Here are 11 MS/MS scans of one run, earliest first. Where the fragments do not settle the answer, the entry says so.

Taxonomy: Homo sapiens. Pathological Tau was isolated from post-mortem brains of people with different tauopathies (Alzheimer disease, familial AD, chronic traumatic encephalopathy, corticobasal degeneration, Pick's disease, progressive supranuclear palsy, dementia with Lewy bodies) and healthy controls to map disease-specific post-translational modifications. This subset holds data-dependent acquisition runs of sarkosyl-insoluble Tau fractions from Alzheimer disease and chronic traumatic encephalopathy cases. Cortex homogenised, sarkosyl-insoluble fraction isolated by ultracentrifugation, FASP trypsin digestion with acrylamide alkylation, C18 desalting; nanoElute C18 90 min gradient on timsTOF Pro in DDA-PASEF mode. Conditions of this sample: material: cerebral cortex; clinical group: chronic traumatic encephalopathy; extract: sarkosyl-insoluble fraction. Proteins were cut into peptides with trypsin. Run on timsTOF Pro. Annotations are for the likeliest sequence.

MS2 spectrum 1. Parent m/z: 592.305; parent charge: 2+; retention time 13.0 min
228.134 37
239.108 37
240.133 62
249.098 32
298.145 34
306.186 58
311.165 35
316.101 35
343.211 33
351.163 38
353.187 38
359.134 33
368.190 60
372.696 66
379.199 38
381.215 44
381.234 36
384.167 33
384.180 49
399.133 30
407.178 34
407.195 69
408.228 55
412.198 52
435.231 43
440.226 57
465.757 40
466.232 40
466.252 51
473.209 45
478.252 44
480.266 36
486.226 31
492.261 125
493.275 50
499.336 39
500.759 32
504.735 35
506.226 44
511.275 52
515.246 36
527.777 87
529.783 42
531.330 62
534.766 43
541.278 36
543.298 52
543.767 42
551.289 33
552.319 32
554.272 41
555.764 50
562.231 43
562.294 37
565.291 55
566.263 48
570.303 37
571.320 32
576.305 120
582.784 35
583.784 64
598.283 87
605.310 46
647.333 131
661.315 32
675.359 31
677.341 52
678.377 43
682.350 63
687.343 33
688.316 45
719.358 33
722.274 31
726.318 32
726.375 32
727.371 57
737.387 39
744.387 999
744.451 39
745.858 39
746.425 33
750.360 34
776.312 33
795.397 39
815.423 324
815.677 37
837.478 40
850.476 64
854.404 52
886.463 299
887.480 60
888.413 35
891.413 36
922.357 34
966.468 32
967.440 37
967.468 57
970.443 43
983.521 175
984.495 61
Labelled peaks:
- int. APA, 240.133
- b3, 298.145
- b4-H2O, 351.163
- int. PAAQ, 368.190
- y7^2, 372.696
- y10^2, 492.261
- y11^2, 527.777
- y5, 576.305
- parent-NH3^2, 583.784
- int. PAAQET, 598.283
- y6, 647.333
- y7-H2O, 726.375
- y7-NH3, 727.371
- y7, 744.387
- y8, 815.423
- y9, 886.463
- y10, 983.521
Leading candidate: EAPAAPAAQETK
Assignment confidence: 0.99

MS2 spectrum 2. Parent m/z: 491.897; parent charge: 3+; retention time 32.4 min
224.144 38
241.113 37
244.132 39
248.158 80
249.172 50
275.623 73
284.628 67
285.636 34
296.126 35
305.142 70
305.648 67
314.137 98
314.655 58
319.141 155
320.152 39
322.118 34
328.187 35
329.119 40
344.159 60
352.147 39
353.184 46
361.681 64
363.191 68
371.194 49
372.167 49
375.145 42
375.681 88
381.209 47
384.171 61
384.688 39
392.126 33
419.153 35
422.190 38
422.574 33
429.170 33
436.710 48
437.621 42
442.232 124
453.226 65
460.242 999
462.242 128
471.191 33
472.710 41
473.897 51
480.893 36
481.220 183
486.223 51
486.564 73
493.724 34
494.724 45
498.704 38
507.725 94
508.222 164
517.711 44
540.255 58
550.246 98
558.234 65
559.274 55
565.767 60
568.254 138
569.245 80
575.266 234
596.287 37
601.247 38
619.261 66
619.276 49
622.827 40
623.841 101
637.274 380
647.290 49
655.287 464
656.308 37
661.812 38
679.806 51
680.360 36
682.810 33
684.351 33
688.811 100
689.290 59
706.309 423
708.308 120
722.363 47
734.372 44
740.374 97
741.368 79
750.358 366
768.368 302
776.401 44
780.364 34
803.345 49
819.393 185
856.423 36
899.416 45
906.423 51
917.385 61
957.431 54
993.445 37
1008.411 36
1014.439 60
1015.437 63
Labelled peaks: no assignments
Leading candidate: unassigned

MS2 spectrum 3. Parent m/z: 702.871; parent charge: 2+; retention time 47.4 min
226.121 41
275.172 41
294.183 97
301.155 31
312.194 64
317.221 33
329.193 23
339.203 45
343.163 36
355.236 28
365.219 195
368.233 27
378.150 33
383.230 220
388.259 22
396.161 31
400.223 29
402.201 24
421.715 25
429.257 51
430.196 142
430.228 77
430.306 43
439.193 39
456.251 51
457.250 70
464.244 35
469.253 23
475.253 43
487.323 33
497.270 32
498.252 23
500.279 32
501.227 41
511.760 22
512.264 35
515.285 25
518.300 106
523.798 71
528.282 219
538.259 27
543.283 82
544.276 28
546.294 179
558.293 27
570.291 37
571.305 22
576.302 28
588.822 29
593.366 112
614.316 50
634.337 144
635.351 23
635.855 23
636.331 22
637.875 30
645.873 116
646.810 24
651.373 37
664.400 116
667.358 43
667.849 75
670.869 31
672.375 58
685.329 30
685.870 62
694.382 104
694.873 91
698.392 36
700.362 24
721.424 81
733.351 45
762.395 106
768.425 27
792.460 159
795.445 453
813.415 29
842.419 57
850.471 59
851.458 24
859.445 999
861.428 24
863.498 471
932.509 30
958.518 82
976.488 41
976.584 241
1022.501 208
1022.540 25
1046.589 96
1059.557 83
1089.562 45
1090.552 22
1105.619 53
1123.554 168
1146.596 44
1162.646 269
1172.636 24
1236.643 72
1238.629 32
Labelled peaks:
- int. PIT-H2O, 294.183
- int. PIT, 312.194
- y3-CH4SO, 329.193
- a4, 355.236
- b4-H2O, 365.219
- b4, 383.230
- y8-NH3^2, 421.715
- y8^2, 430.228
- int. PITY, 475.253
- y9^2, 511.760
- a5, 518.300
- b5-H2O, 528.282
- b5, 546.294
- y6, 634.337
- y12-CH4SO^2, 635.351
- y12-CH4SO^2 13C, 635.855
- y12^2, 667.358
- parent-CH4SO^2, 670.869
- y7-CH4SO, 698.392
- y7, 762.395
- y8-CH4SO, 795.445
- y8-NH3, 842.419
- y8, 859.445
- y9-CH4SO, 958.518
- y10-CH4SO, 1059.557
- y10, 1123.554
- y11, 1236.643
Leading candidate: APITYPQGLAM[Oxidation]AR
Assignment confidence: 0.99

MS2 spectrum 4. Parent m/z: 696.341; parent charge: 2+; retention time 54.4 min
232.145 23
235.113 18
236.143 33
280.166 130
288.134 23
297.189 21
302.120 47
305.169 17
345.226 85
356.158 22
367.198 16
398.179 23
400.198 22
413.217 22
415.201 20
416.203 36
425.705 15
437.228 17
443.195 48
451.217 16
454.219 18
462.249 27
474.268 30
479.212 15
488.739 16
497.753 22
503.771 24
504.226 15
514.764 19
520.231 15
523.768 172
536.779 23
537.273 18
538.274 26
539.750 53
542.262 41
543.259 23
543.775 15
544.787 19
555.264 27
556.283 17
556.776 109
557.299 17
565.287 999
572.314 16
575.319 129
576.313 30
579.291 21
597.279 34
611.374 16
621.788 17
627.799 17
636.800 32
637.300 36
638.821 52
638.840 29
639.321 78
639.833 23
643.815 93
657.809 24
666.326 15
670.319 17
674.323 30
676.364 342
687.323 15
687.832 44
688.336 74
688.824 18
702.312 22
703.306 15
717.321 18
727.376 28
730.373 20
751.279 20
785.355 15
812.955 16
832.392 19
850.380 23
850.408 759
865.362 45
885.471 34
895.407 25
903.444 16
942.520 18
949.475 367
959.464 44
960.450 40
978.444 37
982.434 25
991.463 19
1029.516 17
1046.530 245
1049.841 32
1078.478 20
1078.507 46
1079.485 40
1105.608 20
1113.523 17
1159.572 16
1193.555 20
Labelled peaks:
- int. T[Dehydrated]PV, 280.166
- y3, 345.226
- a4, 415.201
- y7^2, 425.705
- b4, 443.195
- y4, 474.268
- y9-H2O^2, 514.764
- y9^2, 523.768
- b5, 542.262
- y10-H2O^2, 556.283
- y10-NH3^2, 556.776
- y5-H2O, 557.299
- y10^2, 565.287
- y5, 575.319
- y11^2, 638.821
- y11^2 13C, 639.321
- y6, 676.364
- parent-H2O^2, 687.323
- int. PVC[Propionamide]TTE, 702.312
- y7-H2O, 832.392
- y7, 850.408
- y8, 949.475
- y9-NH3, 1029.516
- y9, 1046.530
Leading candidate: DFT[Dehydrated]PVC[Propionamide]TTELGR
Assignment confidence: 0.90

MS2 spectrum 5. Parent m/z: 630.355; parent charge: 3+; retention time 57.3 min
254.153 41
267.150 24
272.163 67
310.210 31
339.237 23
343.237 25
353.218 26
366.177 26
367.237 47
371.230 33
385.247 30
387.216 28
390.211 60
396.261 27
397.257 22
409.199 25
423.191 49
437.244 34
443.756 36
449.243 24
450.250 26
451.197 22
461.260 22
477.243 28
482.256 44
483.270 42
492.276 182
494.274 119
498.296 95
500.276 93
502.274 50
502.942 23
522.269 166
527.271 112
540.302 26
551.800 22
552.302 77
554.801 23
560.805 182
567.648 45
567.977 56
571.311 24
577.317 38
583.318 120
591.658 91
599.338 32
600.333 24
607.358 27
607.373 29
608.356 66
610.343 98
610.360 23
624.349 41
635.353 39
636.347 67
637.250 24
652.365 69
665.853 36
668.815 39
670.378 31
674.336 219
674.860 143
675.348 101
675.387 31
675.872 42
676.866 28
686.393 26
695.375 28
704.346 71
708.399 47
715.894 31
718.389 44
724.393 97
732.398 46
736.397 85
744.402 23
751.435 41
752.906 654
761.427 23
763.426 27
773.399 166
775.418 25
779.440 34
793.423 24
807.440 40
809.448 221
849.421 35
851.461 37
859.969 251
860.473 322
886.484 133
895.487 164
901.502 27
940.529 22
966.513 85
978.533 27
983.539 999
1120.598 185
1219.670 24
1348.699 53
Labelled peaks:
- b3-H2O, 254.153
- b3, 272.163
- int. EVH, 366.177
- b4-H2O, 367.237
- int. TLGV, 371.230
- b4, 385.247
- y3, 390.211
- y7^2, 443.756
- y8-H2O^2, 483.270
- y8^2, 492.276
- b10^2, 502.274
- y4, 527.271
- y9-H2O^2, 551.800
- y9^2, 560.805
- b12^2, 608.356
- y10^2, 610.343
- parent-H2O^3, 624.349
- b7-H2O, 652.365
- y11-H2O^2, 665.853
- b7, 670.378
- y5, 674.336
- y11^2, 674.860
- y12-NH3^2, 715.894
- y12^2, 724.393
- y13-NH3^2, 744.402
- b8-H2O, 751.435
- y13^2, 752.906
- y6, 773.399
- y14^2, 809.448
- y15-NH3^2, 851.461
- y15^2, 859.969
- y15^2 13C, 860.473
- y7, 886.484
- y16^2, 895.487
- y8-NH3, 966.513
- y8, 983.539
- y9, 1120.598
- y10, 1219.670
- y11, 1348.699
Leading candidate: VATLGVEVHPLVFHTNR
Assignment confidence: 0.99

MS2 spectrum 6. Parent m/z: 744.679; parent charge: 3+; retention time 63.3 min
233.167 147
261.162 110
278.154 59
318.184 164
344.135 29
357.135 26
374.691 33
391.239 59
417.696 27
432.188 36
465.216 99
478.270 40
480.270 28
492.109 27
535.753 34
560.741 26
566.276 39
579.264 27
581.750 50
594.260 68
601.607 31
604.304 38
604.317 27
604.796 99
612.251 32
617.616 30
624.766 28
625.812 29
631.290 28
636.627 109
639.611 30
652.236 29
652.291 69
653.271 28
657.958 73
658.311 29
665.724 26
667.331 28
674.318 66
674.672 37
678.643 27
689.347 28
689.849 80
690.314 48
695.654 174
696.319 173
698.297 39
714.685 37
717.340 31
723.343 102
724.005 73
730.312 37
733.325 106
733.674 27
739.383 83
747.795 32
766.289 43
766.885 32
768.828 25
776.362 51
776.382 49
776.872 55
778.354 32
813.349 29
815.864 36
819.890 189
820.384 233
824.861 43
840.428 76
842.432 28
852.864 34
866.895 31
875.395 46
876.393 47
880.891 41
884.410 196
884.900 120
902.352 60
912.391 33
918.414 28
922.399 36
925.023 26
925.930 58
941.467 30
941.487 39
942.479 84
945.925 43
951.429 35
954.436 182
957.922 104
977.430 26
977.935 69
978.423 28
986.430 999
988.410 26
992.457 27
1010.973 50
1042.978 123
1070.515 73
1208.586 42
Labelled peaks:
- a2, 233.167
- b2, 261.162
- y2, 278.154
- b3, 318.184
- y3, 391.239
- b4, 465.216
- y4, 478.270
- y9^2, 535.753
- b10^2, 581.750
- b5, 594.260
- y10^2, 604.304
- y17^3, 657.958
- y12^2, 689.347
- y18^3, 695.654
- parent-CH4SO^3, 723.343
- y6, 739.383
- y13^2, 776.362
- y14^2, 819.890
- y14^2 13C, 820.384
- y7, 840.428
- y15-H2O^2, 875.395
- y15^2, 884.410
- b16-H2O^2, 912.391
- y16-CH4SO^2, 925.930
- y8, 941.467
- y17-CH4SO^2, 954.436
- y16^2, 957.922
- y17-H2O^2, 977.430
- b17^2, 977.935
- y17^2, 986.430
- y18-CH4SO^2, 1010.973
- y18^2, 1042.978
- y9, 1070.515
Leading candidate: FLGM[Oxidation]ESC[Propionamide]GIHETTFNSIMK
Assignment confidence: 0.99

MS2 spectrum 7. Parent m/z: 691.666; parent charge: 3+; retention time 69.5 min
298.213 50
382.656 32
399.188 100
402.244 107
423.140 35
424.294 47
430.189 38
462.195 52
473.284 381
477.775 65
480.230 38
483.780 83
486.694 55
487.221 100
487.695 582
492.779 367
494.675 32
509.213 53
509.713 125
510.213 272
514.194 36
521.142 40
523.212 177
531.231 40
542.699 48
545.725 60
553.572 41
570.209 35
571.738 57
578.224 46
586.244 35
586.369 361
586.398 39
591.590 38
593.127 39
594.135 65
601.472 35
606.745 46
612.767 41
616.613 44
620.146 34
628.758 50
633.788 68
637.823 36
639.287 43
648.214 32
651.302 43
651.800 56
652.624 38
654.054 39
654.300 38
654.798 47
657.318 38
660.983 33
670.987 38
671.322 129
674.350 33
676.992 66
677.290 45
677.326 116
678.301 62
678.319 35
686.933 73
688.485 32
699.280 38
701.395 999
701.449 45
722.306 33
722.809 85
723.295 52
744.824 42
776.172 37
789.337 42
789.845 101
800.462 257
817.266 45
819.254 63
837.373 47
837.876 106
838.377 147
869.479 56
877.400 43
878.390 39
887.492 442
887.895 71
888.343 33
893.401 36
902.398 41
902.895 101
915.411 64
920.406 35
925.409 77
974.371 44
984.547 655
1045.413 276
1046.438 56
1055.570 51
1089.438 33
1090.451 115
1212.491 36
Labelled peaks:
- b3, 298.213
- int. PSVD, 399.188
- y3, 402.244
- y4, 473.284
- y9-H2O^2, 483.780
- y9^2, 492.779
- y5, 586.369
- int. PQE[Cation:Fe]DA, 594.135
- y6, 701.395
- y14^2, 789.337
- y7, 800.462
- y15^2, 837.876
- y15^2 13C, 838.377
- y8-H2O, 869.479
- y8, 887.492
- y17-NH3^2, 915.411
- y9, 984.547
- y10, 1055.570
- b10, 1089.438
Leading candidate: ILATPPQEDAPSVDIANIR + an iron(III) ion in place of three protons (+52.911 Da) (site open)
Assignment confidence: 0.90

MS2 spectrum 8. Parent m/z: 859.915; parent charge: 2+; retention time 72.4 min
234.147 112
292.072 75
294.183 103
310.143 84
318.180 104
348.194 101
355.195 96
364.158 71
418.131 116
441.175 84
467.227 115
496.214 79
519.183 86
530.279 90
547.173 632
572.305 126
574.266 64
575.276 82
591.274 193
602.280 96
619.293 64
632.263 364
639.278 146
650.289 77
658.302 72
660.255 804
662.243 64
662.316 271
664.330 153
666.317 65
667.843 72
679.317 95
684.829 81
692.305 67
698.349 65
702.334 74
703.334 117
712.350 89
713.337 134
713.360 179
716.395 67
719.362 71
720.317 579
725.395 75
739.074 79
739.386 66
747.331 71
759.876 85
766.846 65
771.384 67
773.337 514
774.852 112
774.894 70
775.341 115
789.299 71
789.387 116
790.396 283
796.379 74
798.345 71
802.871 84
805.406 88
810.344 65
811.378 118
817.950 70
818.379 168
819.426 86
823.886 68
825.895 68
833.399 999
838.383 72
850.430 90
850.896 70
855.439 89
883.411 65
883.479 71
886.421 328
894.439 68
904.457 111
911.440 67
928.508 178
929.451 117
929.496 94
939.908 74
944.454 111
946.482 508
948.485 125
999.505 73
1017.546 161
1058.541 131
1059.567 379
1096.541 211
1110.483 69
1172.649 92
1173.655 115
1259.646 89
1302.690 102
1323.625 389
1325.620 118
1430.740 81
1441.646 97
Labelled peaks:
- y2, 234.147
- b3, 418.131
- b4, 547.173
- y5, 591.274
- a5, 632.263
- b5, 660.255
- y6, 720.317
- y13-H2O^2, 771.384
- b6, 773.337
- y7, 833.399
- parent-H2O^2, 850.896
- b7, 886.421
- y8-NH3, 929.451
- y8, 946.482
- b8, 999.505
- y9, 1059.567
- y10, 1172.649
- y10 13C, 1173.655
- y12, 1430.740
Leading candidate: [Formyl]-MEEEILLLEDQNSK
Assignment confidence: 0.90

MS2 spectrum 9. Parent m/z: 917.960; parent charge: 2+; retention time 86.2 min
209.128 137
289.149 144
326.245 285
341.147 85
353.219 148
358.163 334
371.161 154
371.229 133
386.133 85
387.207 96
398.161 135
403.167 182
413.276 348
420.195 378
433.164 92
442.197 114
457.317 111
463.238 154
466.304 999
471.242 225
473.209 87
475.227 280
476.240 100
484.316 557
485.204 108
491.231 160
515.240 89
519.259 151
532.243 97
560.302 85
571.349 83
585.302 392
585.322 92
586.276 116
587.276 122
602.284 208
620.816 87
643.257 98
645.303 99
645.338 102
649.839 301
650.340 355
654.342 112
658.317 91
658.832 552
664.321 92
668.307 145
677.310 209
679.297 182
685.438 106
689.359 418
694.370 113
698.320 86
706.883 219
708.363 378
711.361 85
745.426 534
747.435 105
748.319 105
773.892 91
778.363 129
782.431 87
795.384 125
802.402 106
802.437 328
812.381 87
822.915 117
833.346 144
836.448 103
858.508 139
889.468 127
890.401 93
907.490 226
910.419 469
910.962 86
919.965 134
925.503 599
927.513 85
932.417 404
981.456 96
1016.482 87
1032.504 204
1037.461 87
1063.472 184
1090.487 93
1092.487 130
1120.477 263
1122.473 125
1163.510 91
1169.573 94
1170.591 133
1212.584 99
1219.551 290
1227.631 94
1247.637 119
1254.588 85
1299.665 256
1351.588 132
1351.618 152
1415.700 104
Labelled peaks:
- y3, 289.149
- b3, 326.245
- int. VMGV, 387.207
- y4-NH3, 403.167
- b4, 413.276
- y4, 420.195
- int. PSADA, 442.197
- b5-H2O, 466.304
- b5, 484.316
- int. PM[Oxidation]FV, 491.231
- y5, 519.259
- int. PM[Oxidation]FVMG, 679.297
- b9-H2O, 836.448
- b10-H2O, 907.490
- y8, 910.419
- b10, 925.503
- y9, 981.456
- b12, 1169.573
- y13, 1351.588
- b14, 1415.700
Leading candidate: VIISAPSADAPM[Oxidation]FVMGVN
Assignment confidence: 0.95

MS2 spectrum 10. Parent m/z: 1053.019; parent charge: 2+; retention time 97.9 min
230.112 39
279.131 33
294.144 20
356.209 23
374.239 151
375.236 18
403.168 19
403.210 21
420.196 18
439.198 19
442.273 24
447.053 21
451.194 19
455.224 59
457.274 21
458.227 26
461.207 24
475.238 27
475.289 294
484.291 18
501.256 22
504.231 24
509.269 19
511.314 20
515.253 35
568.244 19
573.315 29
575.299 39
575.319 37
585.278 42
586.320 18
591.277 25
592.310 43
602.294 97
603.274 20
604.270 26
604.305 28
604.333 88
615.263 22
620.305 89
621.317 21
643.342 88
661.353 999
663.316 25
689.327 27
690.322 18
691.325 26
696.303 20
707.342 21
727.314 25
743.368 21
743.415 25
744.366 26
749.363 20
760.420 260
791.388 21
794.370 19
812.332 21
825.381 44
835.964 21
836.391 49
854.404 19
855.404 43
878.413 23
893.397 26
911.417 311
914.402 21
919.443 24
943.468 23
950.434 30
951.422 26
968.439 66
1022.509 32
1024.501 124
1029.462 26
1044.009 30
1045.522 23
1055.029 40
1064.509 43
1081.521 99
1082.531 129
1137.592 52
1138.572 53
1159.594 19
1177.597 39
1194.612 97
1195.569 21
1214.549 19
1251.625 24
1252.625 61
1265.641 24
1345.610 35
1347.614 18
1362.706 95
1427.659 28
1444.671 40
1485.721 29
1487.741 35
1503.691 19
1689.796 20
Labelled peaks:
- int. TQ, 230.112
- y4, 374.239
- int. GFSF, 439.198
- b5-H2O, 455.224
- y5-H2O, 457.274
- y5, 475.289
- y10-NH3^2, 504.231
- y6-H2O, 586.320
- a6, 592.310
- b6-H2O, 602.294
- b6-NH3, 603.274
- y6, 604.333
- b6, 620.305
- y7-H2O, 643.342
- y7, 661.353
- b7-H2O, 689.327
- b7-NH3, 690.322
- y13-NH3^2, 691.325
- b7, 707.342
- y14^2, 743.368
- y8, 760.420
- b8-H2O, 836.391
- b8, 854.404
- y9-H2O, 893.397
- y9, 911.417
- b9-H2O, 950.434
- b9-NH3, 951.422
- b9, 968.439
- y10, 1024.501
- parent-H2O^2, 1044.009
- b10-NH3, 1064.509
- b10, 1081.521
- b10 13C, 1082.531
- y11, 1137.592
- b11-NH3, 1177.597
- b11, 1194.612
- y12, 1251.625
- b12, 1345.610
- b13-NH3, 1427.659
- b13, 1444.671
- y14, 1485.721
- y16, 1689.796
Leading candidate: SVTQGFSFNILC[Trioxidation]VGETGIGK
Assignment confidence: 0.90

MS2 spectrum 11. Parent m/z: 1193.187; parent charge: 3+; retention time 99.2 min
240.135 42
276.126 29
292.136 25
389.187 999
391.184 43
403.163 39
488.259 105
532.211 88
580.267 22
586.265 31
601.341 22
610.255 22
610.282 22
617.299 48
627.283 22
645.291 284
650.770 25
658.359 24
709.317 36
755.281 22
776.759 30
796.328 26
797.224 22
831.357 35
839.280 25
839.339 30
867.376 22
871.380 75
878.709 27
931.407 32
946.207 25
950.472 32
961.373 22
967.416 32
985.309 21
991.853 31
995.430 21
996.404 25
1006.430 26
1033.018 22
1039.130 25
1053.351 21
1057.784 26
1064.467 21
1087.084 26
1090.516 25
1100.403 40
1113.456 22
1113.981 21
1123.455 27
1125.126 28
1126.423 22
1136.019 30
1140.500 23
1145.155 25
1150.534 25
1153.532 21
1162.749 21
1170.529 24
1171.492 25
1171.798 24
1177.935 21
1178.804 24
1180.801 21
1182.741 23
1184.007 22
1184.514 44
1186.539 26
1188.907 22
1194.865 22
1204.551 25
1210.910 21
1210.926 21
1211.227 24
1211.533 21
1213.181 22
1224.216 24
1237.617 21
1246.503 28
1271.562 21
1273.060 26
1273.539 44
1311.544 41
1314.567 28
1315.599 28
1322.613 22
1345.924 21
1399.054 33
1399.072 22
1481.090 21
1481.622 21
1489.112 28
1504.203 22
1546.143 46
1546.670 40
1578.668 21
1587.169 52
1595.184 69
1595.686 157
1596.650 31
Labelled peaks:
- int. PAA, 240.135
- y3, 292.136
- y4, 389.187
- b3, 403.163
- y5, 488.259
- b4, 532.211
- y6, 601.341
- a5, 617.299
- b5-H2O, 627.283
- b5, 645.291
- b7, 871.380
- b9, 1171.492
- y11, 1211.533
Leading candidate: C[Propionamide]VEELPEWNFDGSSTLQSEGSNSDMYLVPAAM
Assignment confidence: 0.90